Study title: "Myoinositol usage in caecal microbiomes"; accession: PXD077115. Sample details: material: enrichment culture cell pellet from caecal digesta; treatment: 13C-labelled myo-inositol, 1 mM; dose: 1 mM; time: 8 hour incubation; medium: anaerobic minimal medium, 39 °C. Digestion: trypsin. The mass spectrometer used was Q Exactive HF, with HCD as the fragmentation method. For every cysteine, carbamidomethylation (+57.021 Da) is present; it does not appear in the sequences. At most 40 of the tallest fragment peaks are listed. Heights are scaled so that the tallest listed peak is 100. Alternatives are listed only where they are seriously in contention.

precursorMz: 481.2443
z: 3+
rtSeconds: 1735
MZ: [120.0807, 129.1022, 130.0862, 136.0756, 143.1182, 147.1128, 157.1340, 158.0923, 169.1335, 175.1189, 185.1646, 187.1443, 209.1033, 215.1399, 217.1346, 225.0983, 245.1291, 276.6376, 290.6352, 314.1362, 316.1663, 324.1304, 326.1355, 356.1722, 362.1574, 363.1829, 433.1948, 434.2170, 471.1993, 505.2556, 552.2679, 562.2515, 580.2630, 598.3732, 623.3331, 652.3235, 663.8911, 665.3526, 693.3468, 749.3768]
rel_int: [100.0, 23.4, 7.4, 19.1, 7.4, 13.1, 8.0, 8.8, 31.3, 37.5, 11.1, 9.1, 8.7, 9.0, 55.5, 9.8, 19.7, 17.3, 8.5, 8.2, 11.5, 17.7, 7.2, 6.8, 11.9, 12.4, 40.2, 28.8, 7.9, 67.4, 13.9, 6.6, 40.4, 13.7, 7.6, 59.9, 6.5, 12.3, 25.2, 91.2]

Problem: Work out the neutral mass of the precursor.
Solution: That works out to 1440.711 Da: (m/z − 1.00728) × 3.

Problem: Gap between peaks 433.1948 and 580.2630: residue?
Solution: That is a gap of 147.0682, so it matches phenylalanine (F) (residue mass 147.0684).

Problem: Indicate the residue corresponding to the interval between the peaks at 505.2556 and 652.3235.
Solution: The gap amounts to 147.0679; the matching residue is phenylalanine (F) at residue mass 147.0684.

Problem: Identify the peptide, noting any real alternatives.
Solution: HSHAFLPFAAGMR - high

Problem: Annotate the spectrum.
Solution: 175.1189 y1, 363.1829 y3, 434.2170 y4, 505.2556 y5, 652.3235 y6, 749.3768 y7, 225.0983 b2, 362.1574 b3, 433.1948 b4, 580.2630 b5, 290.6352 b5²⁺, 693.3468 b6, 158.0923 y1-NH3, 562.2515 b5-H2O, 552.2679 a5, 665.3526 a6, 209.1033 internal HA, 217.1346 internal PF-CO, 245.1291 internal PF, 316.1663 internal PFA, 356.1722 internal HAF, 120.0807 immonium F